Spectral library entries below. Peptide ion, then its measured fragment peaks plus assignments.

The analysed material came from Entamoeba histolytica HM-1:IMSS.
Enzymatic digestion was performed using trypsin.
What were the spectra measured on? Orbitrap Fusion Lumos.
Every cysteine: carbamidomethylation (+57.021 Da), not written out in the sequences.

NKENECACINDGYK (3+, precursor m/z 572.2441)
```
175.12   157
184.11   55
191.08   981
193.08   75
198.12   43
204.08   80 <internal CA-CO>
209.09   84
219.08   265
226.08   61 <internal EN-H2O>
226.12   123 <b2-NH3>
228.13   80 <internal IN>
229.10   46
230.08   124 <internal ND>
232.08   138 <internal CA>
243.15   107 <b2>
244.09   65 <internal EN>
244.21   40
246.13   225
256.09   49
268.13   54
276.10   93
282.11   51
287.10   124 <internal NDG>
288.20   41
290.62   62
291.12   48
294.14   63
307.65   44
308.14   153 <b5++>
310.18   93 <y2>
316.65   139
325.13   43
333.65   45
334.14   112
342.65   167
354.18   58 <b3-H2O>
355.13   57 <internal ENE-H2O>
365.65   58
367.20   539 <y3>
372.19   103 <b3>
373.14   67 <internal ENE>
374.16   48
378.17   55
379.64   57 <b6-NH3++>
388.15   45 <b6++>
392.11   43 <internal CAC>
402.25   47
422.17   60
426.19   41 <y7-H2O++>
435.20   110 <y7++>
450.16   50 <internal NDGY>
453.71   63
469.21   76 <b4-NH3>
482.23   275 <y4>
486.23   147 <b4>
503.19   52 <internal CIND>
511.21   52
538.23   44
549.28   71
579.24   118 <y5-NH3>
586.33   89
596.27   840 <y5>
598.25   96 <b5-NH3>
607.24   40
615.27   327 <b5>
632.30   59
650.33   142
651.33   190
667.27   48
671.24   41
684.29   119
692.33   43 <y6-NH3>
709.35   758 <y6>
715.37   49
716.37   66
758.28   60 <b6-NH3>
775.30   137 <b6>
779.37   68
780.38   144
802.41   78
803.41   101
829.32   41 <b7-NH3>
842.41   43
846.34   184 <b7>
852.36   110 <y7-NH3>
859.43   379
860.43   674
867.40   136
869.38   776 <y7>
905.41   40
906.42   101
907.41   47
915.36   46
916.47   70
923.42   352
924.43   1000
940.42   406 <y8>
943.41   45
1006.37   64 <b8>
1100.45   68 <y9>
```
Match confidence: very strong, 99%